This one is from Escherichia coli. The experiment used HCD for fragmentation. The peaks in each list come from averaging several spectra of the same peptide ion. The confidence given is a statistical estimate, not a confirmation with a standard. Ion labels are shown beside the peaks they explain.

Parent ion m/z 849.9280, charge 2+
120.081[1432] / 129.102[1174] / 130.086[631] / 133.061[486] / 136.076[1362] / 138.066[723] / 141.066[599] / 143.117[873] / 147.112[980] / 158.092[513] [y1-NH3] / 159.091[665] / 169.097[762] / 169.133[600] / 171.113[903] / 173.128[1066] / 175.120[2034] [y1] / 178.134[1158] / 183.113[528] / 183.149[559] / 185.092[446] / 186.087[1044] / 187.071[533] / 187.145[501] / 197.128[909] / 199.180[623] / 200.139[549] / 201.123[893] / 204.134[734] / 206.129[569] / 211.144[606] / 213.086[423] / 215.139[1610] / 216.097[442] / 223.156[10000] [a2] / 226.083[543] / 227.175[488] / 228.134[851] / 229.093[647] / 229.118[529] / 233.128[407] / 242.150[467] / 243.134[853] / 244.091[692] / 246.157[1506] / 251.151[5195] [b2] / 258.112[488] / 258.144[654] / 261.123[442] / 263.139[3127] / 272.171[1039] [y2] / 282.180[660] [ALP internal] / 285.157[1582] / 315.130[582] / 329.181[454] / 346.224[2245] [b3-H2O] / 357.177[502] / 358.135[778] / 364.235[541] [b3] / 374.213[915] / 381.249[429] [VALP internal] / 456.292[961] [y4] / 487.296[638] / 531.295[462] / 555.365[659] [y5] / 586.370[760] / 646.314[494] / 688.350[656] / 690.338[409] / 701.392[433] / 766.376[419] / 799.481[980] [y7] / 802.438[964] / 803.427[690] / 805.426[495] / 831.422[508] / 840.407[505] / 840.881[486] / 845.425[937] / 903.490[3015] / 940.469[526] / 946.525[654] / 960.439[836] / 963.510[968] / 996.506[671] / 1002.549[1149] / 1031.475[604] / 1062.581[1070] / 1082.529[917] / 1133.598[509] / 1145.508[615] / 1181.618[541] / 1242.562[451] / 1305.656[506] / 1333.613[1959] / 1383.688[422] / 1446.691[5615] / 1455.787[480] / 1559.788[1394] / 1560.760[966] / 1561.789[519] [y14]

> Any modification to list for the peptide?
No, none.

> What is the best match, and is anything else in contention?
1. HILCSQCDMLVALPR [99%]

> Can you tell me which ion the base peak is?
The ion observed at m/z 223.156 is a2. It represents the first 2 residues (HI), charge 1+, minus CO.

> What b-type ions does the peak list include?
b2 and b3.